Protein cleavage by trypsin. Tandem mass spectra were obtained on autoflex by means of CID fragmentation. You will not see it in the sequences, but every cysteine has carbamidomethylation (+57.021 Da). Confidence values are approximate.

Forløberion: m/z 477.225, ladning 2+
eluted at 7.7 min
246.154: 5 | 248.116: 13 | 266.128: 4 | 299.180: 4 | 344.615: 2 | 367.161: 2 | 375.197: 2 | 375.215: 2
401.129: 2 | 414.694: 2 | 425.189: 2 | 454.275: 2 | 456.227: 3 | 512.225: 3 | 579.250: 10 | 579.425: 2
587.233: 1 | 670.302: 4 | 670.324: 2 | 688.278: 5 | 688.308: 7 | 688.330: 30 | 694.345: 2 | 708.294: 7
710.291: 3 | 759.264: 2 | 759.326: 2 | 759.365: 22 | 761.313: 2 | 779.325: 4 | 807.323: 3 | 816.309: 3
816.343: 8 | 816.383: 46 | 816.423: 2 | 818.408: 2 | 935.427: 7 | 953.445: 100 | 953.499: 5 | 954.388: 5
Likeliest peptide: HGAPTDEAR
Match confidence: very high
Formula: C38H60N14O15
Monoisotopic mass: 952.4363 Da
Cleavages seen: 6 of 8
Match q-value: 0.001
Neutral mass: 952.435 Da
Cleavage: one end was not made by the enzyme
Marked peaks:
p	953.445
y8	816.383
y6	688.330
y7	759.365
b3-H2O	248.116
b6	579.250
b7	708.294
y2	246.154
b3	266.128
b8	779.325
y3	375.197
b8-H2O	761.313
y6-H2O	670.324